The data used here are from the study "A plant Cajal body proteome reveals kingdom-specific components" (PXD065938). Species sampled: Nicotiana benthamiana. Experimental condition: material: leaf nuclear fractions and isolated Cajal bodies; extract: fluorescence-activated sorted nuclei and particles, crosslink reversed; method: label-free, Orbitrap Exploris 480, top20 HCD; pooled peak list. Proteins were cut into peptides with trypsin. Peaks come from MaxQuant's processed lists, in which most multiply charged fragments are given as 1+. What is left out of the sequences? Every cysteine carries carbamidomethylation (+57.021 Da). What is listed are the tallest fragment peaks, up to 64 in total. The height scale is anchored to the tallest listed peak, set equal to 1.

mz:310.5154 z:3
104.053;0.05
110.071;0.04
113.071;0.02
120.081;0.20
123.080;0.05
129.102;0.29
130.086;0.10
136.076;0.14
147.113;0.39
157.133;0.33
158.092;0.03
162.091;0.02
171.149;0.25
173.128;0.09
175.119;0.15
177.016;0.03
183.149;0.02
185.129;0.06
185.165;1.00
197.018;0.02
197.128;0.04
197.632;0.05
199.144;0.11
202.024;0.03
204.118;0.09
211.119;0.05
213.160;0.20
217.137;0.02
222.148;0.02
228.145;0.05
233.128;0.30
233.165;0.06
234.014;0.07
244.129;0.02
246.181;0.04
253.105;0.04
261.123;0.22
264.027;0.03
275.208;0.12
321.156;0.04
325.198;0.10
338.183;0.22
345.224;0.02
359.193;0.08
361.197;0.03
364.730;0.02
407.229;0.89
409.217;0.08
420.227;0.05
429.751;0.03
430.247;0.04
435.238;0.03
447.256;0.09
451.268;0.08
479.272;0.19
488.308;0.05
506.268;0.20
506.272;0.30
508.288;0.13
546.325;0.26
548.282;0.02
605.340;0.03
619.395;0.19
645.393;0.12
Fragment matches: 175.119 (y1); 338.183 (y2); 451.268 (y3); 508.288 (y4); 605.340 (y5); 429.751 (y7++); 228.145 (b2); 325.198 (b3); 479.272 (b5); 158.092 (y1-NH3); 321.156 (y2-NH3); 211.119 (b2-NH3); 136.076 (imm. Y)
Top candidate: ARPPGIYR [0.99]
Explained intensity: 15%
Cleavages seen: 7 of 7
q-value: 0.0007
Order not fixed by the main ion series: none